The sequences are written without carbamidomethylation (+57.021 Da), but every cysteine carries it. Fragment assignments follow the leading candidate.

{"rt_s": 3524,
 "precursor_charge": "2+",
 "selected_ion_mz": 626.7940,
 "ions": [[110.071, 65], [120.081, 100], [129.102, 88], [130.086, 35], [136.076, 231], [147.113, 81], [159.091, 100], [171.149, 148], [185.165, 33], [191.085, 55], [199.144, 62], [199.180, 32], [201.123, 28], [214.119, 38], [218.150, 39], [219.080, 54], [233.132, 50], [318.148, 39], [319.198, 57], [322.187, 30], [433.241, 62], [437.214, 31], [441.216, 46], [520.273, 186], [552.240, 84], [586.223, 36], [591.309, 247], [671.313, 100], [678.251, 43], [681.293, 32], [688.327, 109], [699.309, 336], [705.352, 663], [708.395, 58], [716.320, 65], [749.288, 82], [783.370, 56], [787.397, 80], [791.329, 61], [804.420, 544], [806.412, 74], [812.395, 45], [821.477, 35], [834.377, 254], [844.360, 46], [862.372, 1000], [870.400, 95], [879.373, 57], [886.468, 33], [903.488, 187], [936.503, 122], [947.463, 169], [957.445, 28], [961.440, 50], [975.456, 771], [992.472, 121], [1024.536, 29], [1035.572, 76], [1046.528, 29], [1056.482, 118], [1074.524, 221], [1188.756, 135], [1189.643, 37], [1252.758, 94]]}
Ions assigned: 147.113 is y1 | 879.373 is y7 | 992.472 is y8 | 129.102 is y1-H2O | 130.086 is y1-NH3 | 233.132 is a2
First choice: M(+15.99)LLEEMDLDK, 0.90
Modifications: oxidation on M1
Explained intensity: 5%
Cleavages seen: 3 of 9
Precursor neutral mass: 1251.573 Da
Order not shown by the fragments: M1-L2, E4-D9
Likely also present: LAHDDFYLVVNASNTAK [z=3] - 218.150 is y2 | 319.198 is y3 | 322.187 is b3 | 433.241 is y4 | 437.214 is b4 | 520.273 is y5 | 552.240 is b5 | 591.309 is y6 | 699.309 is b6 | 705.352 is y7 | 804.420 is y8 | 862.372 is b7 | 903.488 is y9 | 975.456 is b8 | 1074.524 is b9

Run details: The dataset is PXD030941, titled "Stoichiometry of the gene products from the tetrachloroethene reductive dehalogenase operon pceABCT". The peptides result from digestion with trypsin. The experiment used Orbitrap Exploris 480 as its mass spectrometer.